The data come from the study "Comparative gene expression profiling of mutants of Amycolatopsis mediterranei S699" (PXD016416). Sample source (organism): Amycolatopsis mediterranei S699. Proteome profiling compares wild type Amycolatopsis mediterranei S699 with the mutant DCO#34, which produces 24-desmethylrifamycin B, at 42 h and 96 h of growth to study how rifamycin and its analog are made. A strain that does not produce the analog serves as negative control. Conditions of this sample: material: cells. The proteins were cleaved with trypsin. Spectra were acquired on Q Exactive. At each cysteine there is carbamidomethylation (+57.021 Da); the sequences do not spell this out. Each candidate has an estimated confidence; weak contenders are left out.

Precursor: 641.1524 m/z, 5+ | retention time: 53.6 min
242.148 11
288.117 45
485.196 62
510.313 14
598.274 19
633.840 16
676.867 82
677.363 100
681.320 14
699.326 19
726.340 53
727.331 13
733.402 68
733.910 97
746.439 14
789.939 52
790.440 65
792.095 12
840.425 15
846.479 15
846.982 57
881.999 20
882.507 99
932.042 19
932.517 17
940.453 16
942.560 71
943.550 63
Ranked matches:
1. ITPGSGGELQLTDAVALLISEGHPVHVVVHR [highly likely]
Formula: C142H233N41O43 | Theoretical neutral mass: 3200.7306 Da | Precursor error: -1.6 ppm | Explained intensity: 65% | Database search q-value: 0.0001 | Stretches of unproven order: I1-E8, L9-V15, S20-H23, P24-V25, H26-V27, V28-R31
Marked peaks: internal-AVA 242.148; internal-TDA 288.117; internal-PGSGGE 485.196; y4 510.313; y12++ 676.867; y12++ 13C 677.363; b8-H2O 681.320; b8 699.326; y13++ 733.402; y13++ 13C 733.910; y6 746.439; y14++ 789.939; y14++ 13C 790.440; y15++ 846.479; y16++ 881.999; y8 942.560